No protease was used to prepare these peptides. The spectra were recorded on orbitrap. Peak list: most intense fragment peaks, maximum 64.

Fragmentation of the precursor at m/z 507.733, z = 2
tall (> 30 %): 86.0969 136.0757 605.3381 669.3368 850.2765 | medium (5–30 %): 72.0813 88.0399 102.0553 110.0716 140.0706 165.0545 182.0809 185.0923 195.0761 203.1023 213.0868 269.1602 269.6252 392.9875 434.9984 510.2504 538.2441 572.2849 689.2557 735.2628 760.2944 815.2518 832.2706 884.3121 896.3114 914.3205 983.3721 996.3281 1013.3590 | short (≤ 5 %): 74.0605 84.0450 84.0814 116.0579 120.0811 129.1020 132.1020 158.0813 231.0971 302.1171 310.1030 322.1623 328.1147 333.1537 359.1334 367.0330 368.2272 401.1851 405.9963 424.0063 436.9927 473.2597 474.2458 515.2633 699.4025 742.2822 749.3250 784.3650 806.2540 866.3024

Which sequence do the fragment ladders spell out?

For precursor m/z 507.733 and charge 2+: neutral mass 1013.451 Da.

y series | from C-terminus | start H2O + H+ (19.018):
y1 132.1020: +113.0842 = L/I
y2 269.1602: +137.0582 = H
y3 368.2272: +99.0670 = V
y4 515.2633: +147.0361 = M(+15.99)
y5 572.2849: +57.0216 = G
y6 669.3368: +97.0519 = P
y7 784.3650: +115.0282 = D
MH+ exceeds the last y ion by 230.09, corresponding to a gap that may be E + T, or M + V (this step gives no order)

These steps get as far as <gap 230.09>DPGM[Oxidation]VHL, leaving the gaps open. I and L are not distinguished.

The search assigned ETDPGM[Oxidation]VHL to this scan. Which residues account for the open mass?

230.09 Da is ET, whose residues add up to 230.090.
Its calculated mass is 1013.449 Da, and the precursor gives 1013.451.

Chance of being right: 99%
Fragment annotation:
ion	m/z
immonium V	72.08
immonium T	74.06
immonium E-18	84.05
immonium L/I	86.10
immonium D	88.04
a1	102.06
immonium H	110.07
y1	132.10
a2	203.10
b2-18	213.09
b2	231.10
y2	269.16
internal PGM[Oxidation]	302.12
b3-18	328.11
y3	368.23
internal PGM[Oxidation]V	401.19
y4	515.26
internal PGM[Oxidation]VH	538.24
y5	572.28
y6-64	605.34
y6	669.34
y7	784.37